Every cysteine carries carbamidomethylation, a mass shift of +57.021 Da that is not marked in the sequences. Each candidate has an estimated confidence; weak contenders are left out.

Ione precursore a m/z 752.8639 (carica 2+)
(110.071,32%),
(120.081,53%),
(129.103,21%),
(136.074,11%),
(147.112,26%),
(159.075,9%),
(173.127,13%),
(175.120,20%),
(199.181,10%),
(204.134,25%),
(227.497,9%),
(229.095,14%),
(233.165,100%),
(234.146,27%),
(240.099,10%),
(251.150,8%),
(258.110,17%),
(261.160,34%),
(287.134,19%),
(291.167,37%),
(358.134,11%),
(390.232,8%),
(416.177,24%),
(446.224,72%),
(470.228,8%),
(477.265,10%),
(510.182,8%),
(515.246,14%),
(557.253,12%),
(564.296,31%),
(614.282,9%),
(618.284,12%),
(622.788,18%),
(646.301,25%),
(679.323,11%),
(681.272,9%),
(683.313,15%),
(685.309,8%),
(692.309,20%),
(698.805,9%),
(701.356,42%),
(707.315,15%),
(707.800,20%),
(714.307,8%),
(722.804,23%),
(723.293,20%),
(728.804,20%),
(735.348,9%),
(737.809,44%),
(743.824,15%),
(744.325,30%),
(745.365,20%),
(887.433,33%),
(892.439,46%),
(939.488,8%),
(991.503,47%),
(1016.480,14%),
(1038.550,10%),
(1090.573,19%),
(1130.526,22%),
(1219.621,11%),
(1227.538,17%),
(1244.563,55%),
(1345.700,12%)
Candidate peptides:
#1 FINNEWHSSVSGK	99%
Modifications: none; Chemical formula: C67H97N19O21; Calculated mass: 1503.7106 Da; Precursor error: +1.7 ppm; Matched intensity: 46%; Backbone bonds with an ion: 12 of 12; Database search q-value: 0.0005; Protein: Aldehyde dehydrogenase 1A1 (ALDH1A1, P48644); Location: 24-36; Precursor neutral mass: 1503.713 Da; Peptide ends: one end was not made by the enzyme
Matched peaks: 110.071 = H immonium, 120.081 = F immonium, 129.103 = y1-H2O, 147.112 = y1, 204.134 = y2, 229.095 = int NN, 233.165 = a2, 261.160 = b2, 291.167 = y3, 358.134 = int NNE, 390.232 = y4, 477.265 = y5, 557.253 = y10-NH3++, 564.296 = y6, 618.284 = b5, 622.788 = y11++, 679.323 = y12++, 701.356 = y7, 887.433 = y8, 1016.480 = y9, 1130.526 = y10, 1227.538 = y11-NH3, 1244.563 = y11

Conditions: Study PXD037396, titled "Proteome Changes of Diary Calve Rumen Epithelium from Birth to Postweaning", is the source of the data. The sample originates from Bos taurus. Proteins were digested with trypsin. Acquired on Q Exactive HF with HCD.